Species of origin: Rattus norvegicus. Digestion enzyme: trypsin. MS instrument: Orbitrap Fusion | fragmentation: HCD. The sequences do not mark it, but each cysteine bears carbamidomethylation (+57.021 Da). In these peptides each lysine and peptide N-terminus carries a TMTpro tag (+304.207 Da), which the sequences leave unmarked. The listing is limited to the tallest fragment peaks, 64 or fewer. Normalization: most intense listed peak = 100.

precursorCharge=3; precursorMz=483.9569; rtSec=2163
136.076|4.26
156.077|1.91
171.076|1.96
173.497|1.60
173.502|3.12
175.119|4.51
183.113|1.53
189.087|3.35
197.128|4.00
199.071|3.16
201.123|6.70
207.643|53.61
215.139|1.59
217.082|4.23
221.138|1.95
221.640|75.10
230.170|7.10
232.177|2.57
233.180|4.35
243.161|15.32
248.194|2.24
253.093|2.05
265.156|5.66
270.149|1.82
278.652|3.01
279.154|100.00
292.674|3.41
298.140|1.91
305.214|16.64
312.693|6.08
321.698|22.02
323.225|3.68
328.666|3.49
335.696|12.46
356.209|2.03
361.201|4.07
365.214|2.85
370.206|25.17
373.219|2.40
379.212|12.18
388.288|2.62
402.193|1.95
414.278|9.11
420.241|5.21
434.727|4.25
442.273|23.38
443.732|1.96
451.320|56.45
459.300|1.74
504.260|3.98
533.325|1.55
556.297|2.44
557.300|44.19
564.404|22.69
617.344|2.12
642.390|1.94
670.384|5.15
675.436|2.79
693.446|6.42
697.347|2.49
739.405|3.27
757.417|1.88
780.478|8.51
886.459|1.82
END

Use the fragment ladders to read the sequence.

The precursor is at m/z 483.9569, its charge is 3+, and its neutral mass is 1448.849 Da.

Starting from water plus a proton (19.018), the y series reads from the C-terminus:
y1 451.320: +432.302 = K(+304.21)
y2 564.404: +113.084 = L/I
y3 693.446: +129.042 = E
y4 780.478: +87.032 = S
From: last y ion; to: whole peptide (MH+); difference: 669.38 = an unread stretch

From a start of one proton (1.007), the b ions read from the N-terminal end:
b1 442.273: +441.266 = H with the terminal +304.21
b2 557.300: +115.027 = D
b3 670.384: +113.084 = L/I
b4 757.417: +87.033 = S
b5 886.459: +129.042 = E
Remainder from the last b ion to MH+ minus water: 545.39 = a gap that could be K(+304.21) + L/I

With a calculated mass of 1448.848 Da, HDLSELK is the matched peptide. Caveat: nothing in these steps tells L from I.

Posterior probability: 0.99
Peak assignments: 279.154 (b(2)++) | 221.640 (b(1)++) | 451.320 (y(1)) | 557.300 (b(2)) | 370.206 (b(4)-H2O++) | 442.273 (b(1)) | 564.404 (y(2)) | 305.214 (cleaved tag) | 335.696 (b(3)++) | 379.212 (b(4)++) | 414.278 (a(1)) | 780.478 (y(4)) | 201.123 (int(LS)) | 693.446 (y(3)) | 670.384 (b(3)) | 434.727 (b(5)-H2O++) | 217.082 (int(SE)) | 189.087 (int(SE-CO)) | 739.405 (b(4)-H2O) | 199.071 (int(SE-H2O)) | 675.436 (y(3)-H2O) | 443.732 (b(5)++) | 642.390 (a(3)) | 757.417 (b(4)) | 886.459 (b(5)) | 270.149 (b(2)-H2O++) | 183.113 (int(LS-H2O))